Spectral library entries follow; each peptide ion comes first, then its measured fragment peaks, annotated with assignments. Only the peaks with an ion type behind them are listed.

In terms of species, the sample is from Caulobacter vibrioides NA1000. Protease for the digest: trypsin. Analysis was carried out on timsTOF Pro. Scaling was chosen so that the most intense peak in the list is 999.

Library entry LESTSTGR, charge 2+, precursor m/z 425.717
215.114;13(y2-NH3) 215.137;39(a2)
232.141;13(y2) 243.133;14(b2)
316.161;38(y3-NH3) 333.186;48(y3)
403.192;46(y4-NH3) 420.220;170(y4)
504.238;14(y5-NH3) 521.268;183(y5)
590.291;98(y6-H2O) 591.271;37(y6-NH3)
608.299;999(y6) 719.329;168(y7-H2O)
737.342;370(y7)
Reliability: almost certain, 99%